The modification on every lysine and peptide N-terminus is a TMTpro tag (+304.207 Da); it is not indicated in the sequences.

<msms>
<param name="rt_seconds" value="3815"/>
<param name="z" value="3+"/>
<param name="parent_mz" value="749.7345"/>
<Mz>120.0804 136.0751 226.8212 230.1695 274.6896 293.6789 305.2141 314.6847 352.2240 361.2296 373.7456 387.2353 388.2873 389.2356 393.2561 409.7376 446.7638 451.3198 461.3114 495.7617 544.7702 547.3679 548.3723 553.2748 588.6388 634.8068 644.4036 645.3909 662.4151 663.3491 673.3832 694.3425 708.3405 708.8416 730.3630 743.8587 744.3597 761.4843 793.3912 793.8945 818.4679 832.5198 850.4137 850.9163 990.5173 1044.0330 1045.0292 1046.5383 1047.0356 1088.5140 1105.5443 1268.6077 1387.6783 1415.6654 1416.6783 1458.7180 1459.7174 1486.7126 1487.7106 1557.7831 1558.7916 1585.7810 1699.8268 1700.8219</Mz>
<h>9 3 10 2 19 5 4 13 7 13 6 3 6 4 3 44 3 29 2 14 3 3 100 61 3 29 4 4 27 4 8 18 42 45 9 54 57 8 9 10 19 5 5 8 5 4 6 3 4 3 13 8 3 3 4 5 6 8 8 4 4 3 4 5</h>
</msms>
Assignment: RLEN(deam)GDDYFAVNPK
Assignment confidence: 99%
Precursor error: -0.5 ppm
Explained intensity: 84%
Order not shown by the fragments: L2-E3, G5-D6
Peaks accounted for:
548.3723 y2
553.2748 b7^2
744.3597 b10^2 isotope
743.8587 b10^2
708.8416 b9^2 isotope
409.7376 b4^2
708.3405 b9^2
451.3198 y1
634.8068 b8^2
662.4151 y3
818.4679 b4
274.6896 y2^2
495.7617 b6^2
1105.5443 b7
793.8945 b11^2 isotope
793.3912 b11^2
120.0804 immonium F
1487.7106 b10 isotope
850.9163 b12^2 isotope
1268.6077 b8
761.4843 y4
1486.7126 b10
352.2240 b3^2
1459.7174 a10 isotope
1700.8219 b12 isotope
832.5198 y5
1458.7180 a10
850.4137 b12^2
990.5173 b6
645.3909 y3-NH3
1558.7916 a11 isotope
305.2141 intact tag
1699.8268 b12
644.4036 y3-H2O
1416.6783 b9 isotope
1557.7831 a11
1387.6783 a9
1415.6654 b9
1088.5140 b7-NH3
1585.7810 b11
136.0751 immonium Y
461.3114 b1

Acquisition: Enzyme used for proteolysis: trypsin. Spectra from Orbitrap Fusion Lumos.